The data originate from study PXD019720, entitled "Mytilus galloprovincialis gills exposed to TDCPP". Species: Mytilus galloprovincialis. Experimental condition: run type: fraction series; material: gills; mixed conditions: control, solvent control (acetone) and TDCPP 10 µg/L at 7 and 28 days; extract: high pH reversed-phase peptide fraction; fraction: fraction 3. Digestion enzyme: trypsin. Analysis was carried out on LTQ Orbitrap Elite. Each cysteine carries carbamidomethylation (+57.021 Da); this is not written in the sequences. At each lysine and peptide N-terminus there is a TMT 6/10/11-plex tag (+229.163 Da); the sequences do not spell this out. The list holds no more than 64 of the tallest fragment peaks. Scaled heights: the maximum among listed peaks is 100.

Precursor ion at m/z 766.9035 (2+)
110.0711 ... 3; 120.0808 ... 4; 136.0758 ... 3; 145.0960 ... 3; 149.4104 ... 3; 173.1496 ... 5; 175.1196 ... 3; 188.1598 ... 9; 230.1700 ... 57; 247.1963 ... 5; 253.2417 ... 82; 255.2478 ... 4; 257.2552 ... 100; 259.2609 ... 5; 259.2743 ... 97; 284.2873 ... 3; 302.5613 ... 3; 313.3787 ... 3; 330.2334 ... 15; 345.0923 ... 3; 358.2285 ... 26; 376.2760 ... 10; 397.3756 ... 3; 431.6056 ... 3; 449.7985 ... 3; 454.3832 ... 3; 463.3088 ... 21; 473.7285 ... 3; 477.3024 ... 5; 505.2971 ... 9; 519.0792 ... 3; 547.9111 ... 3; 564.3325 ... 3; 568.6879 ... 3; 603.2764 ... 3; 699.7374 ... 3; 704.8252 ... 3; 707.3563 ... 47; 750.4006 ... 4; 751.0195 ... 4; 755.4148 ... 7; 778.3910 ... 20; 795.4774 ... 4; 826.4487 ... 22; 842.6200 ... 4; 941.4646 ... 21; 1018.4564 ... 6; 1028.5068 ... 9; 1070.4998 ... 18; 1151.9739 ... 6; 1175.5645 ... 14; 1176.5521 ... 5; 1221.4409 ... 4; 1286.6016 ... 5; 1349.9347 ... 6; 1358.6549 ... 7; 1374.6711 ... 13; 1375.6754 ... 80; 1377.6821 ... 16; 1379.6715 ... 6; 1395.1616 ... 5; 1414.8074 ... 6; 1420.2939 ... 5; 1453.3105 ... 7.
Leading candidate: QFSDAYESK
Confidence: 99%
PTMs: only the fixed ones
Chemical formula: C63[13C]8H107N13[15N]2O22
Matched intensity: 36%
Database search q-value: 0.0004
Protein: ATP-citrate synthase (MGAL_10B008351, A0A8B6DV70)
Location: 931-939
Organism: Mytilus galloprovincialis
Residues whose order the peaks leave open: S3-D4
Assignments: 230.1700 whole tag | 707.3563 b4 | 358.2285 b1 | 826.4487 y5 | 941.4646 b6 | 463.3088 y2 | 778.3910 b5 | 1070.4998 b7 | 330.2334 a1 | 1175.5645 y8 | 376.2760 y1 | 505.2971 b2 | 1028.5068 y7 | 755.4148 y4 | 477.3024 a2 | 750.4006 a5 | 120.0808 imm(F) | 136.0758 imm(Y) | 564.3325 a3